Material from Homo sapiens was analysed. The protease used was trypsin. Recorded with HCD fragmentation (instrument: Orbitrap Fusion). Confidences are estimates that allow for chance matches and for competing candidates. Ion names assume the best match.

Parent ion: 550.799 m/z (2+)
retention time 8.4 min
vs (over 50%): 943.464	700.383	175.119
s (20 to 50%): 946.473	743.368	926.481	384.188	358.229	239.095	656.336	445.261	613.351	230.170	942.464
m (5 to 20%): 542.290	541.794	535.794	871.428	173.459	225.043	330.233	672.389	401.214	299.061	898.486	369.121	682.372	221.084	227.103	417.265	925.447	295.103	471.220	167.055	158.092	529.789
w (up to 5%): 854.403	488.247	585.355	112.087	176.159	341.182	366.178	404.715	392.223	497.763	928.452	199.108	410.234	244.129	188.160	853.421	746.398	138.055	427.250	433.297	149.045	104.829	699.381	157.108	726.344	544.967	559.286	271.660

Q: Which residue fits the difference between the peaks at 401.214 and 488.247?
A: With a residue mass of 87.032, serine (S) matches the gap of 87.033.

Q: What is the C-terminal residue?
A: R = arginine.

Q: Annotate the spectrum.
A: 175.119 is y1; 401.214 is y3; 488.247 is y4; 559.286 is y5; 656.336 is y6; 743.368 is y7; 358.229 is b1; 445.261 is b2; 613.351 is b4; 700.383 is b5; 926.481 is b7; 157.108 is y1-H2O; 158.092 is y1-NH3; 384.188 is y3-NH3; 471.220 is y4-NH3; 726.344 is y7-NH3; 427.250 is b2-H2O; 682.372 is b5-H2O; 330.233 is a1; 417.265 is a2; 585.355 is a4; 672.389 is a5; 898.486 is a7; 541.794 is p-H2O^2; 542.290 is p-NH3^2; 199.108 is int(PE-CO); 227.103 is int(PE); 112.087 is immonium R-NH3; 230.170 is tag ion

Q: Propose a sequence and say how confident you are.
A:
* [TMT6plex]-QSPASPER [high]

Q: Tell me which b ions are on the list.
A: b1, b2, b4, b5 and b7.

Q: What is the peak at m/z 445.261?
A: At m/z 445.261 the ion is b2, which denotes the first 2 residues (QS), charge 1+.